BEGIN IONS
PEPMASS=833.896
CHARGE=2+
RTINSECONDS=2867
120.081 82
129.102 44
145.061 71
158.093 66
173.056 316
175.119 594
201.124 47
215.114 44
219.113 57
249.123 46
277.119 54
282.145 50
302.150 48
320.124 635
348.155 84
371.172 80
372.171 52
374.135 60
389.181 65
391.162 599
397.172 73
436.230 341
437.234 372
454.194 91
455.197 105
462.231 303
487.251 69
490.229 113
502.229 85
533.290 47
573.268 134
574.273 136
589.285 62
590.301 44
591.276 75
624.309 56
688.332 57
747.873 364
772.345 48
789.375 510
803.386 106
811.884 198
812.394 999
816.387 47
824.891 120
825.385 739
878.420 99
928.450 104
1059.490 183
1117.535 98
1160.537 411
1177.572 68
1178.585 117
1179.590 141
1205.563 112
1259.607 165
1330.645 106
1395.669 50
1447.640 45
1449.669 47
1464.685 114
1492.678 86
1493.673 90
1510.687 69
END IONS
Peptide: [Carbamyl]-EFAVTMRPTEASER
How sure: 99%
Modifications: carbamylation on the N-terminus
Chemical formula: C69H111N21O25S
Neutral mass: 1665.777 Da
Order not fixed by the main ion series: M6-R7, P8-E10, A11-E13
Assignments: immonium F = 120.08 | a(1) = 145.06 | y(1)-NH3 = 158.09 | b(1) = 173.06 | y(1) = 175.12 | int(VT) = 201.12 | int(FA) = 219.11 | b(2) = 320.12 | b(3) = 391.16 | y(4) = 462.23 | b(4) = 490.23 | b(5)-H2O = 573.27 | y(10)++ = 589.29 | b(5) = 591.28 | y(13)++ = 747.87 | y(7)-NH3 = 772.35 | y(7) = 789.38 | precursor-H2O++ = 824.89 | precursor-NH3++ = 825.39 | b(7) = 878.42 | y(8)-NH3 = 928.45 | b(9)-NH3 = 1059.49 | y(10)-NH3 = 1160.54 | y(10) = 1177.57 | b(10) = 1205.56 | y(11)-NH3 = 1259.61 | y(12)-NH3 = 1330.65 | a(13) = 1464.69 | b(13) = 1492.68 | b(13) isotope = 1493.67

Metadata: The analysed material came from Homo sapiens. The sample: clinical group: histologically normal; time: adult; material: CD4+ T cells; extract: basic reversed-phase peptide fractionation; method: basic reversed-phase fractionation, LTQ Orbitrap Elite; fraction: 14. Digestion protease: trypsin. Dissociation method: HCD.